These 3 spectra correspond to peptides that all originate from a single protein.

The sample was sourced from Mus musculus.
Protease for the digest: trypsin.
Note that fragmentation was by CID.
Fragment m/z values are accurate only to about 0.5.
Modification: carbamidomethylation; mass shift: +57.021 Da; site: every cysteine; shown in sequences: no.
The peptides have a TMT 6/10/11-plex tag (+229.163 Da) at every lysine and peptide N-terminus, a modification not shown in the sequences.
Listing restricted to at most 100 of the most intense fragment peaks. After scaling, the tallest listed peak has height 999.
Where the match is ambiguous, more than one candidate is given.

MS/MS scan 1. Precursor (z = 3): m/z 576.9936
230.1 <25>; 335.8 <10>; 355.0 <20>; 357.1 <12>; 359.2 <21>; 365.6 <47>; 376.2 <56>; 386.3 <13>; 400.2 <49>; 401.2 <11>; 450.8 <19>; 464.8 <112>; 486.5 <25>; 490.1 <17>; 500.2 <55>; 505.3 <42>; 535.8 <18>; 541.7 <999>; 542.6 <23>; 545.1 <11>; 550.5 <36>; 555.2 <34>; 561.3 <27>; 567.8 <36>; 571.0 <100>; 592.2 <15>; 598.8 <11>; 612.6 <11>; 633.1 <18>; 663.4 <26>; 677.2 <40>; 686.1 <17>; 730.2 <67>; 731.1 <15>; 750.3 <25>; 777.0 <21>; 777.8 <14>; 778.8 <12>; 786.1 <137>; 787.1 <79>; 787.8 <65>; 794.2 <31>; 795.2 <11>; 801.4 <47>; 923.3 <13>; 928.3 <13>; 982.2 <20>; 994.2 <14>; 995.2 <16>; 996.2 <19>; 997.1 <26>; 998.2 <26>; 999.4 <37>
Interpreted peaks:
- 359.2: y1-NH3
- 365.6: y4(2+)
- 376.2: y1
- 400.2: b2
- 401.2: b2 isotope
- 464.8: b6(2+)
- 500.2: b7(2+)
- 505.3: y2
- 571.0: precursor-H2O(3+)
- 677.2: b10(2+)
- 801.4: y5
- 999.4: b7
Top hit: GLRNEEAPQEK (very strong, 99%)

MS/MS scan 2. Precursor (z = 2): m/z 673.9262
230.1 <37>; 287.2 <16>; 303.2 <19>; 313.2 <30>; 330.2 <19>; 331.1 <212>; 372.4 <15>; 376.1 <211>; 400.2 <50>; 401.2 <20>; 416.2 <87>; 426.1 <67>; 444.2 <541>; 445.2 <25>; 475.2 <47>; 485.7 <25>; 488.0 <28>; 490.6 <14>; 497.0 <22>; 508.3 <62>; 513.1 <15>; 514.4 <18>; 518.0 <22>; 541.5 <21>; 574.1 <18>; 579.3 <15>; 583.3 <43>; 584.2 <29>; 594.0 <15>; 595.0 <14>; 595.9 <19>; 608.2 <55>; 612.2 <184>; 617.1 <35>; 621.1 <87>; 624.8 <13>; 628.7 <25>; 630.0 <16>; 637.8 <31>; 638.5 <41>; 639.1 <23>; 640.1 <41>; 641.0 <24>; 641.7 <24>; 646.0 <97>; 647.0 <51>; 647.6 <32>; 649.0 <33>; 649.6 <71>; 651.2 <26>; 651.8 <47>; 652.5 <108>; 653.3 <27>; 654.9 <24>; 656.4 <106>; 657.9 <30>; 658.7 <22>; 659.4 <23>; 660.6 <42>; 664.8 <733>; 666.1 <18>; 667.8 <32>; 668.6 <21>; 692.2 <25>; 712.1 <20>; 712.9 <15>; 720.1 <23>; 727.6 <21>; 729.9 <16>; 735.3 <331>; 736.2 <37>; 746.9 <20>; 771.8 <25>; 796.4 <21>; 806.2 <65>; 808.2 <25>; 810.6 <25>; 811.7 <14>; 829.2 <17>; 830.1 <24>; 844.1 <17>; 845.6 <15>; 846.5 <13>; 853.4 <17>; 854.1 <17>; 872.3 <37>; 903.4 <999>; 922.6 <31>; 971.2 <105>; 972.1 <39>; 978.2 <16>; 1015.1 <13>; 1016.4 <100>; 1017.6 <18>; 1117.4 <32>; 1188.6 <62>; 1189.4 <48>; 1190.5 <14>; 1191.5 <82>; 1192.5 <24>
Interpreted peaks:
- 331.1: b1
- 376.1: y1
- 416.2: a2
- 426.1: b2-H2O
- 444.2: b2
- 445.2: b2 isotope
- 475.2: y2
- 612.2: b4
- 621.1: y3-NH3
- 664.8: precursor-H2O(2+)
- 735.3: y4
- 736.2: y4 isotope
- 806.2: y5
- 872.3: b6
- 903.4: y6
- 971.2: b7
- 972.1: b7 isotope
- 1016.4: y7
- 1017.6: y7 isotope
Top hit: TLPAPYVK (very strong, 99%)

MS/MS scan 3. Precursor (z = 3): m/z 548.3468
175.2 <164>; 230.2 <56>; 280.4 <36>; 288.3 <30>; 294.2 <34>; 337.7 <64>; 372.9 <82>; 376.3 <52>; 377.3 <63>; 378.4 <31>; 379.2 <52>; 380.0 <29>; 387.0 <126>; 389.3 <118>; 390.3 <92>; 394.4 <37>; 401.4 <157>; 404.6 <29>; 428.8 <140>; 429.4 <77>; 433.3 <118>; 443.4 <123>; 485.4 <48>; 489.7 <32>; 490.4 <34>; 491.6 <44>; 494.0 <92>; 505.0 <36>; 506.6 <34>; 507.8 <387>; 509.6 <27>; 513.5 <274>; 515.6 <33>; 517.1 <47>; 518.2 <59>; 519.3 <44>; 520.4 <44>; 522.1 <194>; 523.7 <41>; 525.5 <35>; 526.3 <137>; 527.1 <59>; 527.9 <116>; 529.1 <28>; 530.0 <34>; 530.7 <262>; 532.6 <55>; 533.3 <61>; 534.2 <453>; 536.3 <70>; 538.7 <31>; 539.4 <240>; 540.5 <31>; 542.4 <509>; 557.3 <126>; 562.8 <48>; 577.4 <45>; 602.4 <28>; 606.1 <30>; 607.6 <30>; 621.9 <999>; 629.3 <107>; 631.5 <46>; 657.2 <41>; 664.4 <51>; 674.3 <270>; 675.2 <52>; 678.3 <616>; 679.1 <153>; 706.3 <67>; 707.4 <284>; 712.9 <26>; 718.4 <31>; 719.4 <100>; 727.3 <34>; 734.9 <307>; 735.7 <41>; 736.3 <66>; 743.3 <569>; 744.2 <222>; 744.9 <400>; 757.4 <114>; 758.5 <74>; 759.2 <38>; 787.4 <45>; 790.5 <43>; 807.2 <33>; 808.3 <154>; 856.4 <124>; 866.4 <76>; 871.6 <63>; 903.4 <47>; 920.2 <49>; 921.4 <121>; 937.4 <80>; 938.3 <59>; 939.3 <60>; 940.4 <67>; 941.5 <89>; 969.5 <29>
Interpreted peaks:
- 175.2: y1
- 288.3: y2
- 387.0: b3(2+)
- 401.4: y3
- 443.4: b4(2+)
- 507.8: b5(2+)
- 542.4: precursor-H2O(3+)
- 557.3: b6(2+)
- 621.9: b7(2+)
- 629.3: y5
- 678.3: b8(2+)
- 734.9: b9(2+)
- 871.6: y7
Top hit: KGQLEVEIIR (very strong, 99%)

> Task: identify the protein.
Regulating synaptic membrane exocytosis protein 2 (Rims2, Q9EQZ7).